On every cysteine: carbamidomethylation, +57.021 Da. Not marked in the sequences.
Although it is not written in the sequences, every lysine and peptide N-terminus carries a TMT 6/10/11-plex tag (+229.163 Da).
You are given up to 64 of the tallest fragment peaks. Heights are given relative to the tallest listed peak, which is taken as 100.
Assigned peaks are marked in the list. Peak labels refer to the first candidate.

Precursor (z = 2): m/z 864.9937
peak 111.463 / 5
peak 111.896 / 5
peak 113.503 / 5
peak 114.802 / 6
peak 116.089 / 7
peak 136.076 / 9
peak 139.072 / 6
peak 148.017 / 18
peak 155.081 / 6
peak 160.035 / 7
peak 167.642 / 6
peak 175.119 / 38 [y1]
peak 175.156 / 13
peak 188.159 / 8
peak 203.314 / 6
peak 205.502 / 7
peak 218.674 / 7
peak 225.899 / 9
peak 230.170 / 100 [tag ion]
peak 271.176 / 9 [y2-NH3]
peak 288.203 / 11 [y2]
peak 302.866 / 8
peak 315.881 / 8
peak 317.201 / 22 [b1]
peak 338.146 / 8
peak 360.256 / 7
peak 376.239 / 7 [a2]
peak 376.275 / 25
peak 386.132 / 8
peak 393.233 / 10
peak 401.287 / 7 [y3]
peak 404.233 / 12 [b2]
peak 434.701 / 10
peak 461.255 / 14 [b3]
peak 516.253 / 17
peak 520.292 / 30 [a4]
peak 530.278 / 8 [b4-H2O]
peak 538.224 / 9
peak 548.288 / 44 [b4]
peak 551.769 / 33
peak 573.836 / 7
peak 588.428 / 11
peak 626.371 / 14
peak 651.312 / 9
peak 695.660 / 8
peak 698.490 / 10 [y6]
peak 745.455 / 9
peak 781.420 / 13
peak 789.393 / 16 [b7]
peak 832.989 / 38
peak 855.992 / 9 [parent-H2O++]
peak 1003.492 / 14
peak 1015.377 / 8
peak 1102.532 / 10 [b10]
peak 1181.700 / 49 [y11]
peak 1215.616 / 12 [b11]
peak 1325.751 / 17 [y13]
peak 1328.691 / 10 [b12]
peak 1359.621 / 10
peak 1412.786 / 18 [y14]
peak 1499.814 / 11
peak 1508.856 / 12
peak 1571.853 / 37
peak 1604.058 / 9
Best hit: SSGSPGSNQALLLLR
Estimated confidence: 99%
PTMs: only the fixed ones
Calculated monoisotopic mass: 1727.9733 Da
Precursor mass error: -0.3 ppm
Cleavages seen: 11 of 14
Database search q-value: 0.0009
From protein: Leucine-rich PPR motif-containing protein, mitochondrial (Lrpprc, Q6PB66)
Residues: 113-127
Precursor neutral mass: 1727.973 Da
Termini: one end was not made by the enzyme

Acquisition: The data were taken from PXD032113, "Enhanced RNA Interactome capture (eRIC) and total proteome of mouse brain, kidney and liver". This one is from Mus musculus. Recorded for this sample: strain: C57BL/6J; genotype: wild type. Proteins were subjected to digestion with trypsin. These spectra were measured on Orbitrap Fusion Lumos.